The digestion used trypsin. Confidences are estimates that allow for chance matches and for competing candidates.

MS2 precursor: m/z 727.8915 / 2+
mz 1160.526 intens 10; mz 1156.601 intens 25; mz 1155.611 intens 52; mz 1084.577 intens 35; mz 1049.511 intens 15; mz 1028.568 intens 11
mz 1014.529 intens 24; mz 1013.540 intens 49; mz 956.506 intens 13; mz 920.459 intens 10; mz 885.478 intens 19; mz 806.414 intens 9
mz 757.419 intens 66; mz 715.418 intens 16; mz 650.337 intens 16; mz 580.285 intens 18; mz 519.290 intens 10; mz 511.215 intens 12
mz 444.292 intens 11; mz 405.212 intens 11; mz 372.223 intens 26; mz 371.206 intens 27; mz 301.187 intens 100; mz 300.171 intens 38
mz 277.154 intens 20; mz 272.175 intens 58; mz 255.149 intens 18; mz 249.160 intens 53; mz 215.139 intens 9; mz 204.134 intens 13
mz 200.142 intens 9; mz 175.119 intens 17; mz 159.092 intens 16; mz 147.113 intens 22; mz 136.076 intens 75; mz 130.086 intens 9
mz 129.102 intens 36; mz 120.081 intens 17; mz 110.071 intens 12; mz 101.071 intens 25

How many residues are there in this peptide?
Peptide length = 14 residues.

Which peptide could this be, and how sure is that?
1. WLAAGAQPTDVVAR | 0.99

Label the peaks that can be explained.
101.071 [Imm-Q], 159.092 [Imm-W], 175.119 [y1], 272.175 [a2], 300.171 [b2], 371.206 [b3], 444.292 [y4], 757.419 [y7], 885.478 [y8], 956.506 [y9], 1013.540 [y10], 1084.577 [y11], 1155.611 [y12]

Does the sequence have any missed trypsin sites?
None present.

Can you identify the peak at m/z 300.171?
At m/z 300.171 the ion is b2, which denotes the first 2 residues (WL), charge 1+.

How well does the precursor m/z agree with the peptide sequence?
Theoretical m/z 727.8912; mass error +0.5 ppm.